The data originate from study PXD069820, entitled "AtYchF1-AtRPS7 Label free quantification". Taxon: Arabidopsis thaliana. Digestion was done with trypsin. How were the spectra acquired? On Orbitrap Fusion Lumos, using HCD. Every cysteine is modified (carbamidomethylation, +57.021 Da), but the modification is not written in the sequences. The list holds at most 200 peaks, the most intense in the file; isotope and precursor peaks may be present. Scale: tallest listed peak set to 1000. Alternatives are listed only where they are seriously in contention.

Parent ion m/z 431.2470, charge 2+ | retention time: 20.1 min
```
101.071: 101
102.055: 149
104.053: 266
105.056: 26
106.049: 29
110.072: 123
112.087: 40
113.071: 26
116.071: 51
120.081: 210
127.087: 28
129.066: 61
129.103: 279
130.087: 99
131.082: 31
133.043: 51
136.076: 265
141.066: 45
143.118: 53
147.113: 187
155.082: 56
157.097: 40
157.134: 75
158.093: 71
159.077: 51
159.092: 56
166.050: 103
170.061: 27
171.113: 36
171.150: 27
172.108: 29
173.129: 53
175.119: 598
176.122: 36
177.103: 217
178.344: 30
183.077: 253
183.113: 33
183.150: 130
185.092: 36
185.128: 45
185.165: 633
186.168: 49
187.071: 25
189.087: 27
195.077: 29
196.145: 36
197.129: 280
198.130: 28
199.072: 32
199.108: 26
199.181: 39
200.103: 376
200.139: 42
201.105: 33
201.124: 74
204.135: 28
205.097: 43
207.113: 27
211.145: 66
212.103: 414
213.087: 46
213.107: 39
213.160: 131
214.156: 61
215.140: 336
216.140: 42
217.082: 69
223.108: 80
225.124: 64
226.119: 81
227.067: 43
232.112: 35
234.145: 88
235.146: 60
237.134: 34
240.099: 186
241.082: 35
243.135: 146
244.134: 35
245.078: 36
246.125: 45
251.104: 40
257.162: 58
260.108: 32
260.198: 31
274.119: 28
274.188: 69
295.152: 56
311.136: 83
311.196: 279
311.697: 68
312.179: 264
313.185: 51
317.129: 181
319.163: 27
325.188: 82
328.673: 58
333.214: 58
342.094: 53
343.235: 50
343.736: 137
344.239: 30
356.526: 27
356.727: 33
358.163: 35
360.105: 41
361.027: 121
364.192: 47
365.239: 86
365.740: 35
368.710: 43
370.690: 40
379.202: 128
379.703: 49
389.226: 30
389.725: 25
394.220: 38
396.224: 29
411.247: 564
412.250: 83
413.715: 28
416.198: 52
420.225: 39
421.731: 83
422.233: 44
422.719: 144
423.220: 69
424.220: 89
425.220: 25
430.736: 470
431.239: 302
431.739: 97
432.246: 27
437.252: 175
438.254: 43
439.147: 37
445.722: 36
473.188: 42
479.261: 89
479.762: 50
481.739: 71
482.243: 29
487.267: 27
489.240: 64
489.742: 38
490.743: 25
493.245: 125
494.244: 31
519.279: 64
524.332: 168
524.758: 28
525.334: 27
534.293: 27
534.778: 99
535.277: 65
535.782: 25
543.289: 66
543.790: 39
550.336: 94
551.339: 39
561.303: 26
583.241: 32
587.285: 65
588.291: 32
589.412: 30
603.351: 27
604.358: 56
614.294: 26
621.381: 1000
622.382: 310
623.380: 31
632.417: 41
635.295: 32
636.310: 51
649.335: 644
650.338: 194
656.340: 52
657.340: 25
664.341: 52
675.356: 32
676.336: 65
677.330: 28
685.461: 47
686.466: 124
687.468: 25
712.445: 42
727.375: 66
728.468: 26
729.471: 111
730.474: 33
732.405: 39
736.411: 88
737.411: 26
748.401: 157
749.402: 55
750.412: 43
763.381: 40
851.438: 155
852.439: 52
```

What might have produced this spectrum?
LVGVCVSK, probability 98%

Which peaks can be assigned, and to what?
y1-H2O = 129.103 | y1-NH3 = 130.087 | immonium C(cam) = 133.043 | y1 = 147.113 | a2 = 185.165 | a2 M+1 = 186.168 | b2 = 213.160 | y2 = 234.145 | y3 = 333.214 | y4 = 493.245 | y4 M+1 = 494.244 | y6 = 649.335 | y6 M+1 = 650.338 | y7 = 748.401 | y7 M+1 = 749.402 | y7 M+2 = 750.412
Apparently also in the isolation window: AQLEDDPIVHR (3+), giving y1 = 175.119 | b2 = 200.103 | y2 = 312.179 | y3 = 411.247 | y4 = 524.332 | y5 = 621.381 | y6 = 736.411 | y7 = 851.438